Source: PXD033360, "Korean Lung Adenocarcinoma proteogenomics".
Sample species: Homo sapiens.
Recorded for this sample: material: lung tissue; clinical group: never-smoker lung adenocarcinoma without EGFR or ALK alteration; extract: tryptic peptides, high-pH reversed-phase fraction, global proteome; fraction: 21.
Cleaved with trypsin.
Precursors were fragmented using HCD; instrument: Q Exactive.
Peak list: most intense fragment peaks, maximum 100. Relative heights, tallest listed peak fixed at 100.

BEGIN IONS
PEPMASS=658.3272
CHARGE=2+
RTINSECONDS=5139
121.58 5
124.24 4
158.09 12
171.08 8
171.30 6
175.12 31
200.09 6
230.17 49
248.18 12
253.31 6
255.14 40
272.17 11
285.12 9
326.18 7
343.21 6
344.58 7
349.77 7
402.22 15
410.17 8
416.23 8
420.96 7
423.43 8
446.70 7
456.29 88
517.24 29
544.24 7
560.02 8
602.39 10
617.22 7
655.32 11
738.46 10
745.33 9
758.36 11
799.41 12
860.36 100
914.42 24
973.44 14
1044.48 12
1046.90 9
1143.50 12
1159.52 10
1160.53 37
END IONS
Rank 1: (+229.16)-GDDNNDIAPR [almost certain]
Monoisotopic mass: 1314.6367 Da; Cleavages seen: 7 of 9; Precursor neutral mass: 1314.640 Da; Order taken from the database: G1-D2
Ions assigned: 860.36 b6, 456.29 y4, 230.17 intact tag, 255.14 y2-NH3, 175.12 y1, 517.24 b3, 914.42 y8, 402.22 b2, 973.44 b7, 1044.48 b8, 799.41 y7, 158.09 y1-NH3, 272.17 y2, 745.33 b5, 326.18 y3-NH3, 343.21 y3